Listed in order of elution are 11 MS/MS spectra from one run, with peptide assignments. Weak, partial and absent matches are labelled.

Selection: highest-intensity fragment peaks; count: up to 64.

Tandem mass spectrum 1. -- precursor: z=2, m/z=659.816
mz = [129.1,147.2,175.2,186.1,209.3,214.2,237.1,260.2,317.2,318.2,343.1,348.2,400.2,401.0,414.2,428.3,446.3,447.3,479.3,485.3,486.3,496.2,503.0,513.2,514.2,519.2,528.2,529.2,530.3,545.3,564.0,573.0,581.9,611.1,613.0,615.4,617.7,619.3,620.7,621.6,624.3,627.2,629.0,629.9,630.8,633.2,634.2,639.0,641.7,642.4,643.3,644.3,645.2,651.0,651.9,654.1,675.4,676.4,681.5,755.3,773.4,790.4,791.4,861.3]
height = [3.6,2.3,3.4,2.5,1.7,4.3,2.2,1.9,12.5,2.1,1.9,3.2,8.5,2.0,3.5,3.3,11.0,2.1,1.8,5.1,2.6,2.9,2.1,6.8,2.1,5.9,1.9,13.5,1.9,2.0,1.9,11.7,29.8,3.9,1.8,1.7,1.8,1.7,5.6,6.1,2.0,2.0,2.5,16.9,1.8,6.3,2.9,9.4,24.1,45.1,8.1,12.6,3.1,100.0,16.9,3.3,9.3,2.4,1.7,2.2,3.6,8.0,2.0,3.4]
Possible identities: no peptide assigned

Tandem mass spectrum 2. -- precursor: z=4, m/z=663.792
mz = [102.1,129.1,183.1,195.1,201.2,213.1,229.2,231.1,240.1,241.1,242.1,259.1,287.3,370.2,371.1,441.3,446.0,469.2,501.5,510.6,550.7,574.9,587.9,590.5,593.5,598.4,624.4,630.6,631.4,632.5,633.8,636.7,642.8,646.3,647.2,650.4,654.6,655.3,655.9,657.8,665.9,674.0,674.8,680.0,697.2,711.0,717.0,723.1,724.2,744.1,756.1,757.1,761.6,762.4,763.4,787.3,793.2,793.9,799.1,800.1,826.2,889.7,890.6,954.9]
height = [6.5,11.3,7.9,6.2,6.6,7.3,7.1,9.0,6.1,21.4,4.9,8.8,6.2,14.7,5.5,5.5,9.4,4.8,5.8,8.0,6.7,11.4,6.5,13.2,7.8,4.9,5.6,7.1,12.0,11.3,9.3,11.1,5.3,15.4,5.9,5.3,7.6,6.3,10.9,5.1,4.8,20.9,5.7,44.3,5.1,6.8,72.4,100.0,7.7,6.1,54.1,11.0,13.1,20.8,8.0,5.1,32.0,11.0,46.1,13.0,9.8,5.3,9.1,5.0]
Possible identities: {"EEEVEEEEKEEDEEKGDW[Trp->Kynurenin]KPR": 0.85}
Matched intensity: 48%
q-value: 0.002
Explained peaks:
102.1 → a1
231.1 → a2
241.1 → b2-18
259.1 → b2
370.2 → b3-18
446.0 → y7^2+
469.2 → b4-18
574.9 → y9^2+
590.5 → y4
636.7 → y15^3+
680.0 → y16^3+
723.1 → y17^3+
756.1 → y18^3+
761.6 → y12^2+
762.4 → y6
763.4 → y6 isotope
799.1 → y19^3+
890.6 → y7

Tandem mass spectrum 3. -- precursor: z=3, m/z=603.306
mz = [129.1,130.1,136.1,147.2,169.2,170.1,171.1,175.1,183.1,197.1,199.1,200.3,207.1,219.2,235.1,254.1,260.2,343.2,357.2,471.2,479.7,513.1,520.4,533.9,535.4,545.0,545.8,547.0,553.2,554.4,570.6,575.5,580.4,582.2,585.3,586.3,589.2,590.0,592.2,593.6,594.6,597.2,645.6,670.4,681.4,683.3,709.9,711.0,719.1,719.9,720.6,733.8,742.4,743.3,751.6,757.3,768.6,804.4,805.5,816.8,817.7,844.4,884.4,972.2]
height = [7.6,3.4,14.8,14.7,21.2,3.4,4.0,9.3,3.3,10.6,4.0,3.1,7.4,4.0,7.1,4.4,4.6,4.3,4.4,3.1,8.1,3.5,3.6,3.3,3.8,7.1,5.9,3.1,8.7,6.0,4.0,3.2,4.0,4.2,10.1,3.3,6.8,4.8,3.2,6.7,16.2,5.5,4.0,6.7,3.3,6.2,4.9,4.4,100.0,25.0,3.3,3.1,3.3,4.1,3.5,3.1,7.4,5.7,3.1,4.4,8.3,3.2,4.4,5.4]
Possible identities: {"SSPVPYQDHDQPPVLK at M+1": 0.99}
Matched intensity: 37%
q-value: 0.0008
Explained peaks:
136.1 → immonium Y
147.2 → y1
175.1 → b2
260.2 → y2
479.7 → y12^3+
553.2 → y5
670.4 → y11^2+
681.4 → y6
719.1 → y12^2+
768.6 → y13^2+

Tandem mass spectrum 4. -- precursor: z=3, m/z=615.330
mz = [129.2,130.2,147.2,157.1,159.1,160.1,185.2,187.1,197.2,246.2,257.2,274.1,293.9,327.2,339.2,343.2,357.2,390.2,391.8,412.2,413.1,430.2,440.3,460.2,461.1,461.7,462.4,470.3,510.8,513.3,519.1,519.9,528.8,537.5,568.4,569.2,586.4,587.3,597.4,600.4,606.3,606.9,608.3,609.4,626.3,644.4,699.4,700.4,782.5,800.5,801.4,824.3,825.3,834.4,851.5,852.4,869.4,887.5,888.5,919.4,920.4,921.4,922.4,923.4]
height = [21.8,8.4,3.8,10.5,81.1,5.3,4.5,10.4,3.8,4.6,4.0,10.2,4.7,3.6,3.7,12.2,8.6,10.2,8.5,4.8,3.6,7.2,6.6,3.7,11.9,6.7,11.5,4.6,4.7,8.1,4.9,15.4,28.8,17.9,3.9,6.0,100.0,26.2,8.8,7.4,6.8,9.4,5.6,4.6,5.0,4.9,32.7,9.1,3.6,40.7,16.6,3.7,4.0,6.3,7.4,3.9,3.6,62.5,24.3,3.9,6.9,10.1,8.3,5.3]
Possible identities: {"VSADGRLIIREEADGNK at M+1": 0.80}
Explained peaks:
129.2 → y1-18
147.2 → y1
159.1 → a2
187.1 → b2
412.2 → b5-18
430.2 → b5
568.4 → b6-18
569.2 → b6-17
586.4 → b6
587.3 → b6 isotope
699.4 → b7
700.4 → b7 isotope

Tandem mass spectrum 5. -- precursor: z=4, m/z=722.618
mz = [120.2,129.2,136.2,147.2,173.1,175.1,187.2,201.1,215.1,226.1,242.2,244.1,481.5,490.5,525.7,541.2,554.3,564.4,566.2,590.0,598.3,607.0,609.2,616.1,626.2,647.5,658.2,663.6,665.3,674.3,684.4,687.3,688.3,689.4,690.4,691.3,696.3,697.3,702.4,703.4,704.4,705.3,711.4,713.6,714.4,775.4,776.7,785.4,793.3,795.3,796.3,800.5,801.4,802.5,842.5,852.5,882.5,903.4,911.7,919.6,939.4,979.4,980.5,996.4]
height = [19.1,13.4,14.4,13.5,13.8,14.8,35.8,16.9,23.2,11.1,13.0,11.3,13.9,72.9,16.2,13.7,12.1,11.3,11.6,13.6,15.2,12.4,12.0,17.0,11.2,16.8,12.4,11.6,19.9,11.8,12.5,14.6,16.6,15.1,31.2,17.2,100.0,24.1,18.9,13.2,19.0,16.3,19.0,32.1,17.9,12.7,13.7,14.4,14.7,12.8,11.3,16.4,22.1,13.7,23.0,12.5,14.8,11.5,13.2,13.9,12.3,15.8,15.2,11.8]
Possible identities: {"IGQELLFPPQENVQDAGAPGGHTQNLR at M+1": 0.90}
Matched intensity: 29%
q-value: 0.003
Explained peaks:
120.2 → immonium F
175.1 → y1
490.5 → y9^2+
541.2 → b5
590.0 → y12^2+
647.5 → y13^2+
696.3 → y20^3+
711.4 → y14^2+
801.4 → b7
802.5 → b7 isotope
882.5 → y8 or y17^2+
979.4 → y9

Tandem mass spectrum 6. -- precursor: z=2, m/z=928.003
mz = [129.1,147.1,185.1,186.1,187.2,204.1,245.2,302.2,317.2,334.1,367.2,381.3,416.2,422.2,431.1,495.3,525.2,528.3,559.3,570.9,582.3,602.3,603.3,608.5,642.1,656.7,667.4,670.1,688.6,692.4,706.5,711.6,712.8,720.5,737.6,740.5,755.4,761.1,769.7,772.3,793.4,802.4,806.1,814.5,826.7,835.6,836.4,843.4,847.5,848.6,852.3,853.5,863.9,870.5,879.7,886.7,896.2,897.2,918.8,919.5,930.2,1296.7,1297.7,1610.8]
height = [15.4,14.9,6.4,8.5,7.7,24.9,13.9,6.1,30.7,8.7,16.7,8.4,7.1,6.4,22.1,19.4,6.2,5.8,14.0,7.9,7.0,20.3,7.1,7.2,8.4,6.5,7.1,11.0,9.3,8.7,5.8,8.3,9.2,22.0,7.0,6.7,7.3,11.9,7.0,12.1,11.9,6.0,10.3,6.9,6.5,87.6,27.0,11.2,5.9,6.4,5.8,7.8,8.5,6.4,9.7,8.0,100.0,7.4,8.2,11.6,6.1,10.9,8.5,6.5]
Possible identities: {"PM[Oxidation]GEKPVGSLAGIGEVLGK": 0.99}
Matched intensity: 39%
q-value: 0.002
Explained peaks:
129.1 → y1-18
147.1 → y1
186.1 → y2-18
204.1 → y2
245.2 → b2
302.2 → b3
317.2 → y3
416.2 → y4
422.2 → y9^2+
431.1 → b4
528.3 → y5-17
559.3 → b5
570.9 → b12^2+
602.3 → y6
603.3 → y6 isotope
712.8 → y15^2+
720.5 → b15^2+
772.3 → y8
806.1 → y17^2+
843.4 → y9
870.5 → y18-18^2+
879.7 → y18^2+
918.8 → p-18^2+
1296.7 → y14
1297.7 → y14 isotope
1610.8 → y17

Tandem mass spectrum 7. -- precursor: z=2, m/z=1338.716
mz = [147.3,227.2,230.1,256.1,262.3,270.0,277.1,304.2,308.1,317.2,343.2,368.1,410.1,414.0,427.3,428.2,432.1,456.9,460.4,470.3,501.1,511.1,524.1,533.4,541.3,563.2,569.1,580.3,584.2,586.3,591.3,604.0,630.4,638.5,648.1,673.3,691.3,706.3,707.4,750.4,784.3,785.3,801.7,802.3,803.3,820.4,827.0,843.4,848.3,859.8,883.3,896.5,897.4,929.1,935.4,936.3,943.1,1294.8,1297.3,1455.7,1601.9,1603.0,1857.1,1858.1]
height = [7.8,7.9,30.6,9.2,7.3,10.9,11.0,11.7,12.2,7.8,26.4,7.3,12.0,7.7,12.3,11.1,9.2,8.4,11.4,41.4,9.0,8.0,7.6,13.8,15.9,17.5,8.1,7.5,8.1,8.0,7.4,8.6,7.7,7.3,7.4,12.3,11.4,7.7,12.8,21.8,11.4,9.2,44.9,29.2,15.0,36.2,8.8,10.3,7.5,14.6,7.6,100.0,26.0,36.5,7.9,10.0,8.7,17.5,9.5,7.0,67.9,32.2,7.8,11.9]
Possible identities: {"TQLW[Trp->Kynurenin]ASEPGTPPLPTSLPSQNPILK": 0.90}
Matched intensity: 56%
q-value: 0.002
Explained peaks:
147.3 → y1
230.1 → b2
343.2 → b3
470.3 → y4
533.4 → b4
584.2 → y5
586.3 → b5-18
648.1 → y12^2+
673.3 → b6-18
691.3 → b6
801.7 → y15^2+
802.3 → b7-18
820.4 → b7
896.5 → y8
897.4 → y8 isotope
929.1 → y18^2+
1294.8 → y12
1601.9 → y15
1603.0 → y15 isotope
1857.1 → y18

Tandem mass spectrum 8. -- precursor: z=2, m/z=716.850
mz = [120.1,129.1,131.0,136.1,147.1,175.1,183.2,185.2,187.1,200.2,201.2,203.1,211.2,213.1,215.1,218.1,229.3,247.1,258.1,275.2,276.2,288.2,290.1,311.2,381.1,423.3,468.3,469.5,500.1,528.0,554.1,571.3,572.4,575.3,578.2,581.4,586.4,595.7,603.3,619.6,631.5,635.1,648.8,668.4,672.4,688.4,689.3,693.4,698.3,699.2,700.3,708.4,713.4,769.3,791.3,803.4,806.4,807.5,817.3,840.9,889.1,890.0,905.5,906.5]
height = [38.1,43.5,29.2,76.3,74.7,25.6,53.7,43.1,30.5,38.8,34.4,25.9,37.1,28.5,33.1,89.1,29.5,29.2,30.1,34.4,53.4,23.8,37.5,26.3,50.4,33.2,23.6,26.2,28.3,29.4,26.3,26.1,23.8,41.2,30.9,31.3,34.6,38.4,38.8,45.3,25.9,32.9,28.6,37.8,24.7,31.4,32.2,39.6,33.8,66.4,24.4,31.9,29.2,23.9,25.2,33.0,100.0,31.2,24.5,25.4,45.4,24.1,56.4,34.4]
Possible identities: {"GC[Carbamidomethyl]YFVLDW[Trp->Kynurenin]LQK": 0.85}
Matched intensity: 33%
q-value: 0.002
Explained peaks:
120.1 → immonium F
129.1 → y1-18
136.1 → immonium Y
147.1 → y1
218.1 → b2
275.2 → y2
381.1 → b3
500.1 → a4
528.0 → b4
578.2 → y4
688.4 → y10^2+
693.4 → y5
806.4 → y6
807.5 → y6 isotope
905.5 → y7
906.5 → y7 isotope

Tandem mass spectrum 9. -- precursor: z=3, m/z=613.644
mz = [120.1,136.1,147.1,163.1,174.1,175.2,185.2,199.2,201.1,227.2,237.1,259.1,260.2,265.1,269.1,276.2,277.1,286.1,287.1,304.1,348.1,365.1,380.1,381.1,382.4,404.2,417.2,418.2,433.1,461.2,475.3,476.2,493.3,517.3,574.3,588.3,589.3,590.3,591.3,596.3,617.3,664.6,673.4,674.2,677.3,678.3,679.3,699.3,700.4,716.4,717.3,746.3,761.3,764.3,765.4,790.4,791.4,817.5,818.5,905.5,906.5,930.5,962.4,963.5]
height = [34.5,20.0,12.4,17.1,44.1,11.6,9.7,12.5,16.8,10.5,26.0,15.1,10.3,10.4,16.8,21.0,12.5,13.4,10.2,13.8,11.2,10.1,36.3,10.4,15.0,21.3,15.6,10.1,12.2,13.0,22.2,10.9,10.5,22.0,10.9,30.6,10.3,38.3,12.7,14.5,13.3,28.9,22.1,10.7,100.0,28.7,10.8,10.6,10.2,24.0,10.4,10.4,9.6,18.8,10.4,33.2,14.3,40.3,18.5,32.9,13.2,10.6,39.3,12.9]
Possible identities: {"W[Trp->Kynurenin]LLAEM[Oxidation]LGDLSDSQLK": 0.90}
Matched intensity: 41%
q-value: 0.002
Explained peaks:
147.1 → y1
163.1 → a1
260.2 → y2
276.2 → a2
286.1 → b2-18
304.1 → b2
417.2 → b3
475.3 → y4
590.3 → y5
591.3 → y5 isotope
617.3 → b5
677.3 → y6
678.3 → y6 isotope
764.3 → b6
765.4 → b6 isotope
790.4 → y7
791.4 → y7 isotope
905.5 → y8
906.5 → y8 isotope
962.4 → y9
963.5 → y9 isotope

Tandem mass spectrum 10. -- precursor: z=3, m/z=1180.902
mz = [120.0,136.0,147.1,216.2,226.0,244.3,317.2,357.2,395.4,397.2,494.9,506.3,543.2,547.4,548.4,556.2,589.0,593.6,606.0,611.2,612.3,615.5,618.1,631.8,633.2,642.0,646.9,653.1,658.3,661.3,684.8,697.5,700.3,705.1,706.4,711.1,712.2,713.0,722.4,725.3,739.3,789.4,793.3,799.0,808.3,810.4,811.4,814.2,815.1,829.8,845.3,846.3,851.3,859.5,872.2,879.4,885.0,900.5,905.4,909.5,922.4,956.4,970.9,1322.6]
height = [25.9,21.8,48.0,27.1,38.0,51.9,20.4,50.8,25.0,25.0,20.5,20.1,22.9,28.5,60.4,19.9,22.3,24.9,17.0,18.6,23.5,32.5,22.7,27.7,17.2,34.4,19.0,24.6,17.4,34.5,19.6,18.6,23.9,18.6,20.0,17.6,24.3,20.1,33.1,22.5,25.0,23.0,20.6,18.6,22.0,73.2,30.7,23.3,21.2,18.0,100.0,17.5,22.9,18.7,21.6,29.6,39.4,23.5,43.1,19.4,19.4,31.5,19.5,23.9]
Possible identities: {"ENLASDM[Oxidation]YLISQMDSDQYVPITTVANLDHIK": 0.90}
Matched intensity: 31%
Explained peaks:
136.0 → immonium Y
147.1 → y1
216.2 → a2
226.0 → b2-18
244.3 → b2
357.2 → b3
397.2 → y3
612.3 → b6-18
661.3 → y12^2+
711.1 → y13^2+
722.4 → y6-17
739.3 → y6
810.4 → y7
811.4 → y7 isotope
909.5 → y8
922.4 → b8-18 or y24^3+

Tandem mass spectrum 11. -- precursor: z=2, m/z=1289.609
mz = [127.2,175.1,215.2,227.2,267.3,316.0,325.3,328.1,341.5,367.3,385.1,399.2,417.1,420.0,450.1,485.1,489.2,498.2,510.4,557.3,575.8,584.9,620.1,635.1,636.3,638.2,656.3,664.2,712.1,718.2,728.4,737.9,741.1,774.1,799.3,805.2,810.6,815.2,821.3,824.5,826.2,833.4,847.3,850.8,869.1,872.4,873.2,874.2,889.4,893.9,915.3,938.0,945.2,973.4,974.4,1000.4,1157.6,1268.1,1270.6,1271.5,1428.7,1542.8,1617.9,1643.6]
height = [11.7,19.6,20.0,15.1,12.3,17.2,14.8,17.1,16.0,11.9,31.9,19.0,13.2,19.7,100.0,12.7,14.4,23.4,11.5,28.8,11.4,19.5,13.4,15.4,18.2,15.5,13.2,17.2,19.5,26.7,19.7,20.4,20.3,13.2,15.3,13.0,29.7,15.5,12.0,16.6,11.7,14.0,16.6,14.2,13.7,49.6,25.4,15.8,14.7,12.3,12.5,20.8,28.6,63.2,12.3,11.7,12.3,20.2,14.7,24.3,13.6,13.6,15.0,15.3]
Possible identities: {"DVTSLDW[Trp->Kynurenin]NTNGTLLATGSYDGFAR": 0.80}
Explained peaks:
175.1 → y1
215.2 → b2
316.0 → b3
385.1 → b4-18
450.1 → y4
498.2 → b5-18
728.4 → y6
821.3 → b7
872.4 → y8
873.2 → y8 isotope
973.4 → y9
974.4 → y9 isotope
1157.6 → y11
1270.6 → y12
1428.7 → y14
1542.8 → y15

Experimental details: Digestion of the proteins employed trypsin. Peptide fragmentation: HCD. Fragment m/z values are accurate only to about 0.5.